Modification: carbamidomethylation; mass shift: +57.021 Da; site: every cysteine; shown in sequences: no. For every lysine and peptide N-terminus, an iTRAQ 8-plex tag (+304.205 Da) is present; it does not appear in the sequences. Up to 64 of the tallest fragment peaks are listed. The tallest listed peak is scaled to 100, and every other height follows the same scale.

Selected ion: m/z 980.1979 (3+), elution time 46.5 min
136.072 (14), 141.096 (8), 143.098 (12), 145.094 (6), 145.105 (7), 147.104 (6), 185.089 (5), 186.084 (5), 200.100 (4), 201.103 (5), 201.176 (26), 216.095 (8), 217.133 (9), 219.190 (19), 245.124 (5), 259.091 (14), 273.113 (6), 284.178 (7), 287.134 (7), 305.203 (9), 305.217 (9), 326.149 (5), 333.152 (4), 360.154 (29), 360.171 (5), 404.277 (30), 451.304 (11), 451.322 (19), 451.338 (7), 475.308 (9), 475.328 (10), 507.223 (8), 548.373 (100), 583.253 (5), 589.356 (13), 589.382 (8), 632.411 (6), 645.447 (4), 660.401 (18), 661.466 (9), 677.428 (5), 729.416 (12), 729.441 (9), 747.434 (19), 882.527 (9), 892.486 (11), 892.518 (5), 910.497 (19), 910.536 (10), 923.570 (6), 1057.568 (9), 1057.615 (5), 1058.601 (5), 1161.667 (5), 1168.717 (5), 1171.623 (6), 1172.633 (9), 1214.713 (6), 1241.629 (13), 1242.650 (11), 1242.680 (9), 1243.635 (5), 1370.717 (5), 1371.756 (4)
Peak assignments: internal-DPF = 360.154 | b1 = 404.277 | y1 = 451.322 | internal-PFDF = 507.223 | y2 = 548.373 | b3 = 589.356 | a4 = 632.411 | b4 = 660.401 | y3 = 661.466 | b5-H2O = 729.416 | b5 = 747.434 | b6-H2O = 892.486 | b6 = 910.497 | b7 = 1057.568 | b8 = 1171.623 | b9 = 1242.650 | b10 = 1370.717
Assignment: VANASYFNAQSQADPFDFLPK [confident]
Mods: only the fixed ones; Theoretical neutral mass: 2937.5122 Da; Error: +20.3 ppm; Explained intensity: 47%; Bond coverage: 12 of 20; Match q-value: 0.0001

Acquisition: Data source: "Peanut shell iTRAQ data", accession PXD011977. Sample: Arachis hypogaea. The sample: run type: fraction series; material: shell; extract: high-pH reversed-phase peptide fraction; itraq channels: mixed treatment conditions. The digest was prepared with trypsin. Mass spectrometer used: TripleTOF 5600.